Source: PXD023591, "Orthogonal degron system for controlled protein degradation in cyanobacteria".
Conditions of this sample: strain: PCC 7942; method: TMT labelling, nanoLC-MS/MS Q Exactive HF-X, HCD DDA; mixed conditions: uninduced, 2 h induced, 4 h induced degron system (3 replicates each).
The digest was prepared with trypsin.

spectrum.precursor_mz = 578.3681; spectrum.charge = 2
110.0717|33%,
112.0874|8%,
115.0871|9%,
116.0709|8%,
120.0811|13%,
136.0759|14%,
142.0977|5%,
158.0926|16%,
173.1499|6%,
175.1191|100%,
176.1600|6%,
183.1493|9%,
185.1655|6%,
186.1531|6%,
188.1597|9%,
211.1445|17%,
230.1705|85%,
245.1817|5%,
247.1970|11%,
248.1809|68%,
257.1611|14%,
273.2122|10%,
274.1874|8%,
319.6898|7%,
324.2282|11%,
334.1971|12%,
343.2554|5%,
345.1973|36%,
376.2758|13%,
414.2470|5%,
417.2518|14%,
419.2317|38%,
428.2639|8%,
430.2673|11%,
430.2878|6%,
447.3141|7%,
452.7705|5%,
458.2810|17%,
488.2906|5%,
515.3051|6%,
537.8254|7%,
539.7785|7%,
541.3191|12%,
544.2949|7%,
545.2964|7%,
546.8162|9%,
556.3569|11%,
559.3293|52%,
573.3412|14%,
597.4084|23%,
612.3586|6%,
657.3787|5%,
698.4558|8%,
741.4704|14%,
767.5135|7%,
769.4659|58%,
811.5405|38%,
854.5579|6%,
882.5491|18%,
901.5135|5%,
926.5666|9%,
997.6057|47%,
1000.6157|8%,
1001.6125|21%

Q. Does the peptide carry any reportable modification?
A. Yes. Present: a TMT 6/10/11-plex tag on the N-terminus.

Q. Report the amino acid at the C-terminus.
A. R = arginine.

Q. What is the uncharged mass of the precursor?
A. 1154.722 Da, the result of (m/z minus 1.00728) times 2.

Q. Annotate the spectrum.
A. 175.1191 = y1 +R | 274.1874 = y2 +V | 597.4084 = y5 +PLI | 698.4558 = y6 +T | 811.5405 = y7 +L | 345.1973 = b1 +(+229.16)-D | 458.2810 = b2 +L | 559.3293 = b3 +T | 769.4659 = b5 +PL | 882.5491 = b6 +I | 158.0926 = y1-NH3 | 257.1611 = y2-NH3 | 541.3191 = b3-H2O | 430.2878 = a2 | 741.4704 = a5 | 854.5579 = a6 | 324.2282 = internal PLI | 112.0874 = immonium R-NH3 | 230.1705 = intact tag

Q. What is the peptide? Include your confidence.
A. {"(+229.16)-DLTPLIVR": "99%"}

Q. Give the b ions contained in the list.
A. b1, b2, b3, b5 and b6.

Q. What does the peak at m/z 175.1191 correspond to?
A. m/z 175.1191 = y1; the last residue (R), charge 1+.

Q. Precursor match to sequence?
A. The theoretical m/z is 578.3686, which gives an error of -0.8 ppm.

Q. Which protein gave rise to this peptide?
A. Orotate phosphoribosyltransferase (pyrE, Q31JZ7), residues 102 to 109; it is shared, with other genes numbering 1.